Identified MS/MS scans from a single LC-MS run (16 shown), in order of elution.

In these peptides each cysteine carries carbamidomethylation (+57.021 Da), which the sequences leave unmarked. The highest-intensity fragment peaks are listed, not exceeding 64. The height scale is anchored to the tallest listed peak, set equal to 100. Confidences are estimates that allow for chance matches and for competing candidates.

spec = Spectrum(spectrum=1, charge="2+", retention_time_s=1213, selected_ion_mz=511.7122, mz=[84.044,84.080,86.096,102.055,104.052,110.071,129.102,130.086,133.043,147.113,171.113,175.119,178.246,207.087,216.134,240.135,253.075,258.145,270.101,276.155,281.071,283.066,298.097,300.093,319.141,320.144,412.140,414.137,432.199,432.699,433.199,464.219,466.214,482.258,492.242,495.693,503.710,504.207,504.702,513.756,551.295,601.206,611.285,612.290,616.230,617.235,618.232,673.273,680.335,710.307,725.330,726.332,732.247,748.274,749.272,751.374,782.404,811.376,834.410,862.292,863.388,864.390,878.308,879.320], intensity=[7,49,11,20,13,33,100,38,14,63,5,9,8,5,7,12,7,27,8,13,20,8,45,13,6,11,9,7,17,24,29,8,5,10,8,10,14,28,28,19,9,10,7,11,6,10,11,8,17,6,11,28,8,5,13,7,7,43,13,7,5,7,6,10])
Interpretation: CHNFGMEK
Probability correct: 0.99
Peak assignments: 84.044 [immonium E-H2O], 84.080 [immonium K-NH3], 102.055 [immonium E], 104.052 [immonium M], 110.071 [immonium H], 129.102 [y1-H2O], 130.086 [y1-NH3], 133.043 [a1], 147.113 [y1], 258.145 [y2-H2O], 270.101 [a2], 276.155 [y2], 298.097 [b2], 319.141 [internal NFG], 412.140 [b3], 464.219 [y4], 611.285 [y5], 616.230 [b5], 725.330 [y6]

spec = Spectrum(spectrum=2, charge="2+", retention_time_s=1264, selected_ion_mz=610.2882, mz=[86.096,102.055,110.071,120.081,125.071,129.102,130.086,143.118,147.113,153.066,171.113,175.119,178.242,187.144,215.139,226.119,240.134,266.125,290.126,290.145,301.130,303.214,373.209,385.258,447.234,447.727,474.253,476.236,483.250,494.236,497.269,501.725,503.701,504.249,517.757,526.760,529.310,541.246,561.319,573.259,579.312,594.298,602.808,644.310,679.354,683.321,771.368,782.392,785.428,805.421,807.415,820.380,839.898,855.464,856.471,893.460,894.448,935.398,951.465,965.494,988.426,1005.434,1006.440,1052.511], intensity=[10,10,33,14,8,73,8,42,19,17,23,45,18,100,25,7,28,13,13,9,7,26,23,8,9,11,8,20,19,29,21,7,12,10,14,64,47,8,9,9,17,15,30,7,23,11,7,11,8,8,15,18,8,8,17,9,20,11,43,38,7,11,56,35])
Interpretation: TIADSEETPEK
Probability correct: 0.90
Peak assignments: 86.096 [immonium L/I], 102.055 [immonium E], 129.102 [y1-H2O], 130.086 [y1-NH3], 147.113 [y1], 187.144 [a2], 215.139 [b2], 373.209 [y3], 474.253 [y4], 1005.434 [y9]

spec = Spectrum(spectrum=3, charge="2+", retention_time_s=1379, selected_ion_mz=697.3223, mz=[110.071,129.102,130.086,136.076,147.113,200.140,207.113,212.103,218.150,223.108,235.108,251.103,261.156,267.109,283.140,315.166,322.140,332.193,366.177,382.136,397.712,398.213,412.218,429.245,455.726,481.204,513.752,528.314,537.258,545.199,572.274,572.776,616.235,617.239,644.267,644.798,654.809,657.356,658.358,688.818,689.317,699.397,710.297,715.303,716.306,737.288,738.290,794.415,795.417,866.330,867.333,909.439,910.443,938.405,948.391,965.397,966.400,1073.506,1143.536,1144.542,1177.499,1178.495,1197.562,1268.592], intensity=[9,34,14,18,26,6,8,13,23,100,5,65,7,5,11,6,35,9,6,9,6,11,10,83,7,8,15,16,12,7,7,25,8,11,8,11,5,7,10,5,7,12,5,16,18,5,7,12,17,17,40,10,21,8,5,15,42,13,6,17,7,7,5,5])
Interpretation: SYAYDHEVPNAK
Probability correct: 0.99
Peak assignments: 110.071 [immonium H], 129.102 [y1-H2O], 130.086 [y1-NH3], 136.076 [immonium Y], 147.113 [y1], 200.140 [y2-H2O], 207.113 [internal YA-CO], 212.103 [internal PN], 218.150 [y2], 223.108 [a2], 235.108 [internal YA], 251.103 [b2], 267.109 [internal HE], 283.140 [internal PNA], 315.166 [y3-NH3], 322.140 [b3], 332.193 [y3], 366.177 [internal HEV], 382.136 [internal DHE], 397.712 [y7^2], 412.218 [y4-NH3], 429.245 [y4], 481.204 [internal DHEV], 528.314 [y5], 545.199 [internal YDHE], 572.274 [y10^2], 644.798 [y11-H2O^2], 657.356 [y6], 737.288 [b6], 794.415 [y7], 866.330 [b7], 909.439 [y8], 965.397 [b8], 1143.536 [y10]

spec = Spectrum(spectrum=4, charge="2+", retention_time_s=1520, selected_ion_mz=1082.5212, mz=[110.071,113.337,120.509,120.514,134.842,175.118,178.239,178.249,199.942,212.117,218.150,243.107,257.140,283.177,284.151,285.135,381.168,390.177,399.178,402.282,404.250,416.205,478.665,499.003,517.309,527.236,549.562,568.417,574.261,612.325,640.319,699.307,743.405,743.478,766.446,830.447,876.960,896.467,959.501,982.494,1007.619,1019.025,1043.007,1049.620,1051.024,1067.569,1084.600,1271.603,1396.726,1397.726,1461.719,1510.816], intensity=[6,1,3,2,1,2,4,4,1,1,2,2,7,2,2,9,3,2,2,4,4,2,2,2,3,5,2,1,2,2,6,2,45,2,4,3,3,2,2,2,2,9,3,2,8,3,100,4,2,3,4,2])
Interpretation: HFNQISTCGPKPM[+15.9949]M[+15.9949]VSVAK
Probability correct: 0.90
Peak assignments: 110.071 [immonium H], 218.150 [y2], 257.140 [a2], 285.135 [b2], 381.168 [b3-H2O], 399.178 [b3], 404.250 [y4], 527.236 [b4], 612.325 [a5], 640.319 [b5], 830.447 [y8-CH4SO]

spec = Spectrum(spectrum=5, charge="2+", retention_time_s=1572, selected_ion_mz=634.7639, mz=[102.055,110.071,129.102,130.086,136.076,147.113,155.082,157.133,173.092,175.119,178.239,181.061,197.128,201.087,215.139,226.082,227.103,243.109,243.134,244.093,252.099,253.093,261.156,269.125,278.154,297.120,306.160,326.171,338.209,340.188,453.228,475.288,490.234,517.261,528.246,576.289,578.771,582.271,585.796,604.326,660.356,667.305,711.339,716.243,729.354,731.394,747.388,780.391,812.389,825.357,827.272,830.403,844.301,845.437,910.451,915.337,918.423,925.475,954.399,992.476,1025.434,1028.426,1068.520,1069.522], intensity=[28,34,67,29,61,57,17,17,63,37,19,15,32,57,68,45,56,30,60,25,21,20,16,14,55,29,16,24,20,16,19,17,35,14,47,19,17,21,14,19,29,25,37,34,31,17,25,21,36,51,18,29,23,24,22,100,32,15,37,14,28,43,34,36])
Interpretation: ENAENEEFMR
Probability correct: 0.99
Peak assignments: 102.055 [a1], 175.119 [y1], 226.082 [b2-H2O], 244.093 [b2], 297.120 [b3-H2O], 306.160 [y2], 453.228 [y3], 582.271 [y4], 825.357 [y6], 954.399 [y7], 1025.434 [y8]
Probable second peptide in the scan: YNM[+15.9949]NAAEEALK/2 at m/z 635.29, with 147.113 [y1], 660.356 [y6], 731.394 [y7], 845.437 [y8], 992.476 [y9]

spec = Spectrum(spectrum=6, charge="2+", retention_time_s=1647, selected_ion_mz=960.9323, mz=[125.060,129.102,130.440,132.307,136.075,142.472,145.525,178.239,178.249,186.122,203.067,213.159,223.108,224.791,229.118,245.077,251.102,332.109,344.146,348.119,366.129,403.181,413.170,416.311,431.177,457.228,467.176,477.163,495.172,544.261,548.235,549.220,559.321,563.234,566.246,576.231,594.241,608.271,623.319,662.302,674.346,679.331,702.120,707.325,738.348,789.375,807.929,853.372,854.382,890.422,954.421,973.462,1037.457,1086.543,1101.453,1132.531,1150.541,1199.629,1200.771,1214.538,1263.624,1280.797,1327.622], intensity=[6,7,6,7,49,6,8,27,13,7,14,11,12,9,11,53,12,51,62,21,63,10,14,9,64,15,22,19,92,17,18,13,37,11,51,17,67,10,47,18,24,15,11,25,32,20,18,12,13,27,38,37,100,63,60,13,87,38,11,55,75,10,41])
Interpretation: YSDEVIIM[+15.9949]TDDGSM[+15.9949]GKK
Probability correct: 0.99
Peak assignments: 129.102 [y1-H2O], 136.075 [immonium Y], 223.108 [a2], 251.102 [b2], 332.109 [internal SDE], 344.146 [internal DEV], 348.119 [b3-H2O], 366.129 [b3], 431.177 [internal SDEV], 457.228 [internal DEVI], 467.176 [a4], 477.163 [b4-H2O], 495.172 [b4], 559.321 [y6-CH4SO], 566.246 [a5], 576.231 [b5-H2O], 594.241 [b5], 623.319 [y6], 674.346 [y7-CH4SO], 679.331 [a6], 707.325 [b6], 738.348 [y7], 789.375 [y8-CH4SO], 853.372 [y8], 854.382 [y8 13C], 890.422 [y9-CH4SO], 954.421 [y9], 1037.457 [y10-CH4SO], 1101.453 [y10], 1150.541 [y11-CH4SO], 1214.538 [y11], 1263.624 [y12-CH4SO], 1327.622 [y12]

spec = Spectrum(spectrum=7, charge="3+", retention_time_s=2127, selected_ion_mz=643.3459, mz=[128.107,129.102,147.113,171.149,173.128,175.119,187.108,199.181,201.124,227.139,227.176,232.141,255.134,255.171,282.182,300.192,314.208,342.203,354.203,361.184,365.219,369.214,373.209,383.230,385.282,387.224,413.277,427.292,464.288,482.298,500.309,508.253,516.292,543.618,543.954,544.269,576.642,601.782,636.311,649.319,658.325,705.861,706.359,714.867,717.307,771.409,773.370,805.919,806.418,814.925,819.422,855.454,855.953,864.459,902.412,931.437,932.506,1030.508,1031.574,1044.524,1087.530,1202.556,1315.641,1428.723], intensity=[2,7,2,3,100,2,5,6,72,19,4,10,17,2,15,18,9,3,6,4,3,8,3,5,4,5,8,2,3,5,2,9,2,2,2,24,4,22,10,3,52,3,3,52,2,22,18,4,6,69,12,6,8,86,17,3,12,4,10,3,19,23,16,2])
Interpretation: TVVSLIIDGKEHQFEGR
Probability correct: 0.99
Peak assignments: 173.128 [a2], 175.119 [y1], 187.108 [internal VS], 199.181 [internal LI-CO], 201.124 [b2], 227.176 [internal LI], 232.141 [y2], 282.182 [b3-H2O], 300.192 [b3], 314.208 [internal SLI], 342.203 [internal IID], 361.184 [y3], 369.214 [b4-H2O], 387.224 [b4], 413.277 [internal VSLI], 427.292 [internal SLII], 482.298 [b5-H2O], 500.309 [b5], 508.253 [y4], 543.618 [y14^3], 543.954 [y14^3 13C], 544.269 [y9^2], 576.642 [y15^3], 601.782 [y10^2], 636.311 [y5], 649.319 [y11-H2O^2], 658.325 [y11^2], 705.861 [y12-H2O^2], 706.359 [y12-NH3^2], 714.867 [y12^2], 771.409 [y13^2], 773.370 [y6], 805.919 [y14-H2O^2], 806.418 [y14-NH3^2], 814.925 [y14^2], 855.454 [y15-H2O^2], 855.953 [y15-NH3^2], 864.459 [y15^2], 902.412 [y7], 1030.508 [y8], 1087.530 [y9], 1202.556 [y10], 1315.641 [y11], 1428.723 [y12]

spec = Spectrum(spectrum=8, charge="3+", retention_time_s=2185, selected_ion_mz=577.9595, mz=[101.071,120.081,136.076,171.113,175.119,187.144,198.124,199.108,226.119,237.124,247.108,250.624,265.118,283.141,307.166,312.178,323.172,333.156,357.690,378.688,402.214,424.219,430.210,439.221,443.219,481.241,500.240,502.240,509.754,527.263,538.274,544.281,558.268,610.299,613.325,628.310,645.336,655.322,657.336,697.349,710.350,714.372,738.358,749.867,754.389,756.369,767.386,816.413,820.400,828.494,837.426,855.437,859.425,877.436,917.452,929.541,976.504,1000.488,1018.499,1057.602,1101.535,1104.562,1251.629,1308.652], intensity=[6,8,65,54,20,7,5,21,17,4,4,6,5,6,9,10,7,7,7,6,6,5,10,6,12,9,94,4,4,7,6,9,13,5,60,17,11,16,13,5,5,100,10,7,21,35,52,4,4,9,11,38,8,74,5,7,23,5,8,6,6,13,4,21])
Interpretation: TPPQGFQVYTLGMHR
Probability correct: 0.95
Peak assignments: 101.071 [immonium Q], 120.081 [immonium F], 136.076 [immonium Y], 171.113 [a2], 175.119 [y1], 198.124 [internal PQ-CO], 199.108 [b2], 226.119 [internal PQ], 237.124 [internal YT-CO], 247.108 [internal YT-H2O], 250.624 [y4^2], 265.118 [internal YT], 283.141 [internal PQG], 307.166 [y5^2], 312.178 [y2], 323.172 [internal PPQ], 333.156 [internal QGF], 357.690 [y6^2], 424.219 [b4], 430.210 [internal PQGF], 439.221 [y7^2], 443.219 [y3], 481.241 [b5], 500.240 [y4], 527.263 [internal PPQGF], 544.281 [y14^3], 558.268 [internal PQGFQ], 610.299 [b6-H2O], 613.325 [y5], 628.310 [b6], 655.322 [internal PPQGFQ], 657.336 [internal PQGFQV], 697.349 [y6-NH3], 710.350 [y12-NH3^2], 714.372 [y6], 738.358 [b7-H2O], 756.369 [b7], 767.386 [y13^2], 837.426 [b8-H2O], 855.437 [b8], 859.425 [y7-H2O], 877.436 [y7], 976.504 [y8], 1000.488 [b9-H2O], 1018.499 [b9], 1101.535 [b10-H2O], 1104.562 [y9], 1251.629 [y10], 1308.652 [y11]

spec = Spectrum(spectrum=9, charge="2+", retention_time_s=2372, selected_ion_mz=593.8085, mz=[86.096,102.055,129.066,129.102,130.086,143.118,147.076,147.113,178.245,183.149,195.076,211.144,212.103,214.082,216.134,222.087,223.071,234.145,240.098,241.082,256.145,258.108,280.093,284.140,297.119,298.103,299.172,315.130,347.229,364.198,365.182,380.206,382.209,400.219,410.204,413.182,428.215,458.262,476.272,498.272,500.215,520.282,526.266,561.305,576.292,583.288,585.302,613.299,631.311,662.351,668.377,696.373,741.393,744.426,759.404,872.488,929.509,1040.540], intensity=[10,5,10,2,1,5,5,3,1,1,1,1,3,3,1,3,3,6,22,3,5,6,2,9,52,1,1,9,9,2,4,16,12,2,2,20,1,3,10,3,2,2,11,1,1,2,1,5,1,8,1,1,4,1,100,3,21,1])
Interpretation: EQGLPWELSK
Probability correct: 0.99
Peak assignments: 86.096 [immonium L/I], 102.055 [a1], 129.102 [y1-H2O], 130.086 [y1-NH3], 147.113 [y1], 183.149 [internal LP-CO], 211.144 [internal LP], 216.134 [y2-H2O], 234.145 [y2], 240.098 [b2-H2O], 241.082 [b2-NH3], 256.145 [internal PW-CO], 258.108 [b2], 284.140 [internal PW], 297.119 [b3-H2O], 298.103 [b3-NH3], 299.172 [internal QGL], 315.130 [b3], 347.229 [y3], 380.206 [y6^2], 400.219 [a4], 410.204 [b4-H2O], 413.182 [internal PWE], 428.215 [b4], 458.262 [y4-H2O], 476.272 [y4], 520.282 [y9-H2O^2], 526.266 [internal LPWE], 585.302 [prec-NH3^2], 613.299 [internal PWELS], 662.351 [y5], 741.393 [y6-H2O], 759.404 [y6], 872.488 [y7], 929.509 [y8], 1040.540 [y9-NH3]

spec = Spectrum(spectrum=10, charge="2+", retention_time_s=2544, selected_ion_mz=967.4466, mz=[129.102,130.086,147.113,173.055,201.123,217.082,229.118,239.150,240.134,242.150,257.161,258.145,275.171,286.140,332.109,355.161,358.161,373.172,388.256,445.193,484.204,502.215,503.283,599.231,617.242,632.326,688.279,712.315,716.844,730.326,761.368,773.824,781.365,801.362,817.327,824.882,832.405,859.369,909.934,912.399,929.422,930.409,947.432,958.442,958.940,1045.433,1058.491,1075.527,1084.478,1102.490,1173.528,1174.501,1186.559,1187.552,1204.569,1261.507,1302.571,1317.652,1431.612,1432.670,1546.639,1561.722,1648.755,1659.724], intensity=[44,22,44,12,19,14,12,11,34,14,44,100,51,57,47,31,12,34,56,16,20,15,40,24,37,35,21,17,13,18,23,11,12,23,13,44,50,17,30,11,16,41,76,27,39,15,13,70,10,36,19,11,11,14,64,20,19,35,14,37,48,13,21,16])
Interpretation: DGLSEDLEKDAEEDLQK
Probability correct: 0.99
Peak assignments: 129.102 [y1-H2O], 130.086 [y1-NH3], 147.113 [y1], 173.055 [b2], 201.123 [internal LS], 217.082 [internal SE], 229.118 [internal DL], 242.150 [internal LQ], 257.161 [y2-H2O], 258.145 [a3], 275.171 [y2], 286.140 [b3], 332.109 [internal SED], 355.161 [b4-H2O], 358.161 [internal EDL], 373.172 [b4], 388.256 [y3], 445.193 [internal LSED], 484.204 [b5-H2O], 502.215 [b5], 503.283 [y4], 599.231 [b6-H2O], 617.242 [b6], 632.326 [y5], 712.315 [b7-H2O], 716.844 [y12^2], 730.326 [b7], 761.368 [y6], 773.824 [b14^2], 781.365 [y13^2], 824.882 [y14^2], 832.405 [y7], 859.369 [b8], 909.934 [y16^2], 929.422 [y8-H2O], 930.409 [y8-NH3], 947.432 [y8], 958.442 [prec-H2O^2], 958.940 [prec-NH3^2], 1058.491 [y9-NH3], 1075.527 [y9], 1084.478 [b10-H2O], 1102.490 [b10], 1173.528 [b11], 1186.559 [y10-H2O], 1187.552 [y10-NH3], 1204.569 [y10], 1302.571 [b12], 1317.652 [y11], 1431.612 [b13], 1432.670 [y12], 1546.639 [b14], 1561.722 [y13], 1648.755 [y14], 1659.724 [b15]

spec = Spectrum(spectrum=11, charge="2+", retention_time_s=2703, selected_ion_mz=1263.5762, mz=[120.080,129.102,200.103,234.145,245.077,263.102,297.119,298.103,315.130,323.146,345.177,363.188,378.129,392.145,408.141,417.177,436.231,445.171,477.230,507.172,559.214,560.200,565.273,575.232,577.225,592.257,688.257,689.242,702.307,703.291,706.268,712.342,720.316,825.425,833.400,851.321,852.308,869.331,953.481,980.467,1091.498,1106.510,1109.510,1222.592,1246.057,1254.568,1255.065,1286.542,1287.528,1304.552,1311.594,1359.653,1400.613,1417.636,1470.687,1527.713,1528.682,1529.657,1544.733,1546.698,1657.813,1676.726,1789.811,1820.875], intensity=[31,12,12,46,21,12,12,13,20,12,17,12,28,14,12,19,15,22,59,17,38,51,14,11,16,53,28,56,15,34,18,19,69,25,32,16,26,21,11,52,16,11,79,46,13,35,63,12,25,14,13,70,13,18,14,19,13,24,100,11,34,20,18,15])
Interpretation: QADFDEYIGQHIEFIQDNESK
Probability correct: 0.99
Peak assignments: 120.080 [immonium F], 129.102 [y1-H2O], 200.103 [b2], 234.145 [y2], 245.077 [internal DE], 263.102 [internal DF], 297.119 [b3-H2O], 298.103 [b3-NH3], 315.130 [b3], 323.146 [internal GQH], 345.177 [y3-H2O], 363.188 [y3], 378.129 [internal DFD], 392.145 [internal FDE], 408.141 [internal DEY], 436.231 [internal IGQH], 445.171 [b4-NH3], 477.230 [y4], 507.172 [internal DFDE], 559.214 [b5-H2O], 560.200 [b5-NH3], 575.232 [y5-NH3], 577.225 [b5], 592.257 [y5], 688.257 [b6-H2O], 689.242 [b6-NH3], 702.307 [y6-H2O], 703.291 [y6-NH3], 706.268 [b6], 720.316 [y6], 833.400 [y7], 851.321 [b7-H2O], 852.308 [b7-NH3], 869.331 [b7], 980.467 [y8], 1091.498 [y9-H2O], 1106.510 [y18^2], 1109.510 [y9], 1222.592 [y10], 1254.568 [prec-H2O^2], 1255.065 [prec-NH3^2], 1286.542 [b11-H2O], 1287.528 [b11-NH3], 1304.552 [b11], 1359.653 [y11], 1400.613 [b12-NH3], 1417.636 [b12], 1470.687 [y12-NH3], 1527.713 [y13-NH3], 1528.682 [b13-H2O], 1529.657 [b13-NH3], 1544.733 [y13], 1657.813 [y14], 1676.726 [b14-NH3], 1789.811 [b15-NH3], 1820.875 [y15]

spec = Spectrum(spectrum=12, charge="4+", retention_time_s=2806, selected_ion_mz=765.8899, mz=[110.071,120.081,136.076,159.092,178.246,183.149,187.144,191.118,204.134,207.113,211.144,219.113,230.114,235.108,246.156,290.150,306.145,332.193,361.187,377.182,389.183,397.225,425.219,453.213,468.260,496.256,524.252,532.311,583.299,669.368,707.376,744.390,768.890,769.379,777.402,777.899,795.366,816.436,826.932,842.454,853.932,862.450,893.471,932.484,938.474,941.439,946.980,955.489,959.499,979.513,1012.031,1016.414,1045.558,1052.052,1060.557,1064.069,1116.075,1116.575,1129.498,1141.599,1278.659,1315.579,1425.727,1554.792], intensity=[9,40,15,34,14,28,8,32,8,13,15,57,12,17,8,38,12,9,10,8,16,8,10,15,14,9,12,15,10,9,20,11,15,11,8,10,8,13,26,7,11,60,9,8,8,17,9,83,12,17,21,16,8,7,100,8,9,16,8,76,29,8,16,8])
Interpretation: FAAYASTTQPLWAVQFHPEVFHSLQGK
Probability correct: 0.99
Peak assignments: 110.071 [immonium H], 120.081 [immonium F], 136.076 [immonium Y], 159.092 [immonium W], 183.149 [internal PL-CO], 191.118 [a2], 204.134 [y2], 207.113 [internal AY-CO], 211.144 [internal PL], 219.113 [b2], 230.114 [internal TQ], 235.108 [internal AY], 290.150 [b3], 306.145 [internal AAY], 332.193 [y3], 377.182 [internal AAYA], 397.225 [internal PLW], 425.219 [a4], 453.213 [b4], 468.260 [internal PLWA], 496.256 [a5], 524.252 [b5], 532.311 [y5], 669.368 [y6], 707.376 [y18^3], 768.890 [y13-NH3^2], 777.402 [y13^2], 777.899 [y13^2 13C], 795.366 [b8-H2O], 816.436 [y7], 826.932 [y14^2], 853.932 [y15-NH3^2], 862.450 [y15^2], 941.439 [b9], 946.980 [y16-NH3^2], 955.489 [y16^2], 1012.031 [y17^2], 1052.052 [y18-NH3^2], 1060.557 [y18^2], 1116.075 [y19-NH3^2], 1116.575 [y19-NH3^2 13C], 1141.599 [y10], 1278.659 [y11], 1425.727 [y12]

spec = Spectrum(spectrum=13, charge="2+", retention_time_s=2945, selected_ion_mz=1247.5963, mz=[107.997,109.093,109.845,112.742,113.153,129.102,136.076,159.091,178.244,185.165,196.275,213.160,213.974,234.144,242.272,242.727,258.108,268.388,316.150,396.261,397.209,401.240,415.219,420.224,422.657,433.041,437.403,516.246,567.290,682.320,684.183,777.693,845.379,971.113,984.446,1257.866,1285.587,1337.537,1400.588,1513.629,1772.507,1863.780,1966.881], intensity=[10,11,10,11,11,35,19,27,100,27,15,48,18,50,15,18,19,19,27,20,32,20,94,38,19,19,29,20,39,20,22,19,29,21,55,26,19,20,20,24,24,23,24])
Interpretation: VISDIPLKDTDASMYYDFWSK
Probability correct: 0.90
Peak assignments: 129.102 [y1-H2O], 136.076 [immonium Y], 159.091 [immonium W], 185.165 [a2], 213.160 [b2], 234.144 [y2], 316.150 [internal ISD], 397.209 [b4-H2O], 415.219 [b4], 420.224 [y3], 567.290 [y4], 682.320 [y5], 845.379 [y6], 1513.629 [y12], 1966.881 [y16]

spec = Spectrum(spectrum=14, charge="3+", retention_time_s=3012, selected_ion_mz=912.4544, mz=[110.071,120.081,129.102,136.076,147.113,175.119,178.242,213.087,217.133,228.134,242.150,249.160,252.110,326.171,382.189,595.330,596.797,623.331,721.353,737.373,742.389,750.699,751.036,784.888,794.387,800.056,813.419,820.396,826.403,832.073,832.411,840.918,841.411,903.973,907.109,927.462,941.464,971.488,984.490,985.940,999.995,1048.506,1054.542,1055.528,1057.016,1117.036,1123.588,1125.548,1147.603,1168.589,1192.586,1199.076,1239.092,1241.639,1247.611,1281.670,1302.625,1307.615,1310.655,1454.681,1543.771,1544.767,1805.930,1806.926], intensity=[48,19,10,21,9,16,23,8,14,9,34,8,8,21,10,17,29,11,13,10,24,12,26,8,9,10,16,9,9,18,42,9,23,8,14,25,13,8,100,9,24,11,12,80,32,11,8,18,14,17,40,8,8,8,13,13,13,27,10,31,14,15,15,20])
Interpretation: AGLPFHNGFLNIFDHAGNAFVSAYR
Probability correct: 0.99
Peak assignments: 110.071 [immonium H], 120.081 [immonium F], 136.076 [immonium Y], 175.119 [y1], 228.134 [internal LN], 242.150 [b3], 252.110 [internal HN], 382.189 [internal PFH], 596.797 [y11^2], 623.331 [b6], 737.373 [b7], 742.389 [y6], 794.387 [b8], 813.419 [y7], 832.073 [y22^3], 832.411 [b15-NH3^2], 840.918 [b15^2], 841.411 [y15^2], 927.462 [y8], 941.464 [b9], 971.488 [y17^2], 984.490 [y9], 999.995 [y18^2], 1048.506 [y19-NH3^2], 1054.542 [b10], 1055.528 [y10], 1057.016 [y19^2], 1117.036 [y20-NH3^2], 1125.548 [y20^2], 1168.589 [b11], 1192.586 [y11], 1199.076 [y21^2], 1239.092 [y22-NH3^2], 1247.611 [y22^2], 1281.670 [b12], 1307.615 [y12], 1454.681 [y13], 1543.771 [b14], 1544.767 [b14 13C]

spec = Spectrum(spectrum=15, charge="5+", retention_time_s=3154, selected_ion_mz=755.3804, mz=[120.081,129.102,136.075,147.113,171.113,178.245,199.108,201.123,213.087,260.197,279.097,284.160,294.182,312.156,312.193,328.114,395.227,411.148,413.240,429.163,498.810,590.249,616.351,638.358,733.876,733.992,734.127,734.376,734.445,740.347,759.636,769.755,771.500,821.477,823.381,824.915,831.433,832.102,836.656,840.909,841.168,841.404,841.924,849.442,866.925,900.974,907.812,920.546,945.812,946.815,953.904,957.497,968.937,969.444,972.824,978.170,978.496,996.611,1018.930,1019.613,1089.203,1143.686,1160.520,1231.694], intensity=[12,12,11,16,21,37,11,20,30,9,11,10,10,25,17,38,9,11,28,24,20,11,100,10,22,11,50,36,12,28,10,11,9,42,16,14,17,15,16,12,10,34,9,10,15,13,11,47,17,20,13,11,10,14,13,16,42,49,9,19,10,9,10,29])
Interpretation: TPITPDDTPDDIADKEHILEM[+15.9949]EHFPQVIEAVLK
Probability correct: 0.90
Peak assignments: 120.081 [immonium F], 129.102 [y1-H2O], 147.113 [y1], 171.113 [a2], 199.108 [b2], 260.197 [y2], 294.182 [b3-H2O], 312.193 [b3], 328.114 [internal PDD], 395.227 [b4-H2O], 413.240 [b4], 429.163 [internal TPDD], 498.810 [y9^2], 740.347 [b7], 771.500 [y7], 823.381 [b8-H2O], 831.433 [y21^3], 841.404 [b8], 945.812 [y24^3], 978.170 [y25^3], 996.611 [y9], 1143.686 [y10]

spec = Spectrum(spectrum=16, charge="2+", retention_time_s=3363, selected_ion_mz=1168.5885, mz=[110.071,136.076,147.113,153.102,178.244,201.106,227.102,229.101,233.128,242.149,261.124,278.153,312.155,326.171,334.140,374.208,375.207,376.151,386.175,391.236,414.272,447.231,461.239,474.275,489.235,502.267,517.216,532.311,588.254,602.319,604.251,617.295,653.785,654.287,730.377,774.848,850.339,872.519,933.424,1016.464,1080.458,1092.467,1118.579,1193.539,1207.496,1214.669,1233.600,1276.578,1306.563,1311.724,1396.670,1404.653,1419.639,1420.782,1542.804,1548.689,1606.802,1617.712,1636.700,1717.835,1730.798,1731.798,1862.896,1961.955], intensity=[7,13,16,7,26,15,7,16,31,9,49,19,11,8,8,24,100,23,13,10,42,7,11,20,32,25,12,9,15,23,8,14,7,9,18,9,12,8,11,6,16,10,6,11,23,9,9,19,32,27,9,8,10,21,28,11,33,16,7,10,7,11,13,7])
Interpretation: IDPYLQPLYDSLEDM[+15.9949]IPAVK
Probability correct: 0.90
Peak assignments: 136.076 [immonium Y], 147.113 [y1], 326.171 [b3], 374.208 [internal PYL], 376.151 [internal DPY], 414.272 [y4], 461.239 [a4], 489.235 [b4], 502.267 [internal PYLQ], 602.319 [b5], 730.377 [b6], 1118.579 [y10], 1233.600 [y11], 1396.670 [y12], 1542.804 [y14-CH4SO], 1606.802 [y14], 1717.835 [y15-NH3]
Probable second peptide in the scan: YSTMTHEELDVLESILVPMK/2 at m/z 1168.08, with 278.153 [y2], 375.207 [y3], 474.275 [y4], 850.339 [b7], 1092.467 [b9], 1207.496 [b10], 1306.563 [b11], 1419.639 [b12], 1548.689 [b13]

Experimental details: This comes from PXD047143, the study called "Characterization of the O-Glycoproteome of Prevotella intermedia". The sample originates from Prevotella intermedia ATCC 25611 = DSM 20706. Digestion: trypsin. The peptide ions were fragmented by HCD; the mass spectrometer was Orbitrap Fusion Lumos.